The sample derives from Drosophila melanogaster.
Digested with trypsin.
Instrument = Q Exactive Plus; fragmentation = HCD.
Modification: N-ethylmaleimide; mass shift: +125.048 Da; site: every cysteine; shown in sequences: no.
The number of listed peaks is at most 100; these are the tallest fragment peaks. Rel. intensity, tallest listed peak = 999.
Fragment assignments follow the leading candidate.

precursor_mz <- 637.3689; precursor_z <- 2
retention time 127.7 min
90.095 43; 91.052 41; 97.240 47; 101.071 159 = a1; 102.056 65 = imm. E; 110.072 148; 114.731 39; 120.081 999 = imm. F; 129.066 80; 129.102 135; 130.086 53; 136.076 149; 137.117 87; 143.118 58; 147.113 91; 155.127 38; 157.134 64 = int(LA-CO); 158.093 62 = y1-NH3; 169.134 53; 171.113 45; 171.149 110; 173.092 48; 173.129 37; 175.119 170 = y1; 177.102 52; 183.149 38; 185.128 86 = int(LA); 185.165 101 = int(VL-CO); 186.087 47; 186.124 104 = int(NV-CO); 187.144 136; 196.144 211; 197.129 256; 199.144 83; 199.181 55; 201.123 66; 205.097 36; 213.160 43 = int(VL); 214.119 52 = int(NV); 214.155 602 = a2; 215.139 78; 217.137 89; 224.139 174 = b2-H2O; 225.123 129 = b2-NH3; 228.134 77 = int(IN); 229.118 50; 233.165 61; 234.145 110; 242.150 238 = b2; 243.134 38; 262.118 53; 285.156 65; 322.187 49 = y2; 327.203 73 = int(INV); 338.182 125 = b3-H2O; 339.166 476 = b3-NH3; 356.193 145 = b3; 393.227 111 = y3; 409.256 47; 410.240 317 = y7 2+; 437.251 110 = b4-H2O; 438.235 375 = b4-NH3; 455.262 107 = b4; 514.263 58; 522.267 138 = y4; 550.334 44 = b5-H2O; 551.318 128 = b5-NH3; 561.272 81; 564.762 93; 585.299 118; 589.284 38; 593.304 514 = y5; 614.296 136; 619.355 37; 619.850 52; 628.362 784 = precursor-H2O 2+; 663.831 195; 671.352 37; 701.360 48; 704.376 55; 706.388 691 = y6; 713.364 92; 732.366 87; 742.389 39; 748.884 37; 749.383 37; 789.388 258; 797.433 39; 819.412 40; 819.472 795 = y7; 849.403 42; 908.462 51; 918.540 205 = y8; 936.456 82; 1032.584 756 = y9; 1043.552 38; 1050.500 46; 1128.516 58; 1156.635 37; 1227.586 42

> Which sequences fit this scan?
QINVLLAEAFR
P(correct): 0.99
Looks chimeric with: DRLEAFGFNAVVVDGHDVEELSK, 4+, precursor 637.32. Ions: y1 147.113, y2 234.145, b4 514.263, b5 585.299, b6 732.366, b7 789.388, y7 819.412, b8 936.456, b9 1050.500, y10 1128.516, y11 1227.586